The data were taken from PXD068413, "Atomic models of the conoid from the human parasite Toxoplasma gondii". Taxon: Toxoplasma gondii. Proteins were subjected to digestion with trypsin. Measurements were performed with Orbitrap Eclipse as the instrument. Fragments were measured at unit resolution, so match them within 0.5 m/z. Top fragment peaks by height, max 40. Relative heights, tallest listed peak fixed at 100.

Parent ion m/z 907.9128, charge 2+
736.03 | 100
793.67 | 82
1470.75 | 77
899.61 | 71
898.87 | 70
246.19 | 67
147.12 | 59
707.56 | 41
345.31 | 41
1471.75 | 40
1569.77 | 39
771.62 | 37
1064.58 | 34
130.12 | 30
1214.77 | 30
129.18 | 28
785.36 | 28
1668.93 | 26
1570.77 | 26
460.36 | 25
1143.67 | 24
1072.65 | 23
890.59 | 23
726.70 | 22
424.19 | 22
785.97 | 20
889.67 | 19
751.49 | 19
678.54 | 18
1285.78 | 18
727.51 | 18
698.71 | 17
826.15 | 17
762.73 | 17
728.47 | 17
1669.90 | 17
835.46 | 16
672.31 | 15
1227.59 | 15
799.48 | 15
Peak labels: 147.12 = y1+ | 246.19 = y2+ | 345.31 = y3+ | 460.36 = y4+ | 751.49 = y6+ | 1072.65 = y9+ | 1143.67 = y10+ | 1214.77 = y11+ | 1285.78 = y12+ | 707.56 = y13++ | 793.67 = y15++ | 672.31 = b8+ | 1064.58 = b12+ | 1227.59 = b13+ | 1470.75 = b15+ | 1569.77 = b16+ | 1668.93 = b17+ | 129.18 = y1-H2O+ | 130.12 = y1-NH3+ | 698.71 = y13-H2O++ | 898.87 = precursor-H2O++ | 1471.75 = b15+ 13C | 1570.77 = b16+ 13C | 1669.90 = b17+ 13C
Possible peptides: {"GGDGDQAAAGLEYQDVVK + a sodium ion in place of a proton (+21.982 Da) (site open)": "high, 90%"}
Taxon: Toxoplasma gondii